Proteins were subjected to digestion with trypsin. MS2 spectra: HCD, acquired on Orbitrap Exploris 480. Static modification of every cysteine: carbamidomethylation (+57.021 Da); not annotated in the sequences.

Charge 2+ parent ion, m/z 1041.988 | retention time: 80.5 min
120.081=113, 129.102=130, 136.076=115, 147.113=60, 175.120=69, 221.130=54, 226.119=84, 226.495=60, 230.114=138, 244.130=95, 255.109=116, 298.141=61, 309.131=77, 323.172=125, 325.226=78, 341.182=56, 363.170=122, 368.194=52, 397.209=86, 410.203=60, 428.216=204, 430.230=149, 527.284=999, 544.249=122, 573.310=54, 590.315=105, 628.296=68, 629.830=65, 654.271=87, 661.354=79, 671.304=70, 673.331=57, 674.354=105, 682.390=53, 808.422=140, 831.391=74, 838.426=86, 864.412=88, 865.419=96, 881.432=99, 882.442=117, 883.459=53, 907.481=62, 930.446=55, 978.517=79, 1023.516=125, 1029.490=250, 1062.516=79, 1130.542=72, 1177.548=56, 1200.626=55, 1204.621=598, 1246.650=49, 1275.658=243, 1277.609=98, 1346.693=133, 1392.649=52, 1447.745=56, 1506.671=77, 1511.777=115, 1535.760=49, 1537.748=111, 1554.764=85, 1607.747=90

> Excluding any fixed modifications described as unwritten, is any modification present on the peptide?
Negative.

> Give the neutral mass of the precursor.
Using (m/z − 1.00728) × 2, the mass is 2081.961 Da.

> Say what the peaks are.
175.12 = y(1) +R; 674.35 = y(5); 1029.49 = y(8) +PEE; 1130.54 = y(9) +T; 1277.61 = y(10) +F; 1392.65 = y(11) +D; 1506.67 = y(12) +N; 1607.75 = y(13) +T; 363.17 = b(3) +TFN; 673.33 = b(6)-H2O; 221.13 = a(2); 120.08 = immonium F

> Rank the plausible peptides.
1. TFNITNDFTPEEEEQIR: high, 99%